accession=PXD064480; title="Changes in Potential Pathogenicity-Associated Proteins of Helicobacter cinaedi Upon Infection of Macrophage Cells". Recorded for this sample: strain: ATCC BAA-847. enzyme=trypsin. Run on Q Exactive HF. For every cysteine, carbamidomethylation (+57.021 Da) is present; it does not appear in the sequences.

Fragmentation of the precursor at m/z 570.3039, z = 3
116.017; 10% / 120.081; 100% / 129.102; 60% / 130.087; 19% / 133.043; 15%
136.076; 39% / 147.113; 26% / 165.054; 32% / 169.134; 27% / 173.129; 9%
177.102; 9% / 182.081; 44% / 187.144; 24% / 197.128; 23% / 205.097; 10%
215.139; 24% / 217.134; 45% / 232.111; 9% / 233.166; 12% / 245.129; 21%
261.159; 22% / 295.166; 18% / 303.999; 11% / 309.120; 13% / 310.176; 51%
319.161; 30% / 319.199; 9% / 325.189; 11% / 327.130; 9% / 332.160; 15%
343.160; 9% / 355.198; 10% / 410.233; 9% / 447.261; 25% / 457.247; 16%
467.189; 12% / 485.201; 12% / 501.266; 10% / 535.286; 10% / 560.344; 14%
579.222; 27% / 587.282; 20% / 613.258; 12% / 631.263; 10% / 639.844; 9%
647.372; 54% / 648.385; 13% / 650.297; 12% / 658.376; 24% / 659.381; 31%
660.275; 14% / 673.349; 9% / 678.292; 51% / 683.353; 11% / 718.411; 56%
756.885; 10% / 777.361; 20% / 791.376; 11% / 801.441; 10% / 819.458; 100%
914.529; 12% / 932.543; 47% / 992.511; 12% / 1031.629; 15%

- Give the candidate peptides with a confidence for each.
  VPFSSCVLTASLKGDK (very strong, 99%)

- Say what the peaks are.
  147.113 (y1); 319.161 (y3); 447.261 (y4); 560.344 (y5); 647.372 (y6); 718.411 (y7); 819.458 (y8); 410.233 (y8^2); 932.543 (y9); 639.844 (y12^2); 683.353 (y13^2); 756.885 (y14^2); 197.128 (b2); 678.292 (b6); 777.361 (b7); 129.102 (y1-H2O); 130.087 (y1-NH3); 801.441 (y8-H2O); 914.529 (y9-H2O); 660.275 (b6-H2O); 169.134 (a2); 650.297 (a6); 187.144 (int LT-CO); 215.139 (int LT); 217.134 (int PF-CO); 245.129 (int PF); 332.160 (int PFS); 579.222 (int PFSSC); 120.081 (Imm-F); 133.043 (Imm-C(cam))

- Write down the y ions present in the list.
  y1, y3, y4, y5, y6, y7, y8, y9, y12, y13 and y14.

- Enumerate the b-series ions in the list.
  b2, b6 and b7.

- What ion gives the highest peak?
  The ion y8 accounts for m/z 819.458: the last 8 residues (TASLKGDK), charge 1+.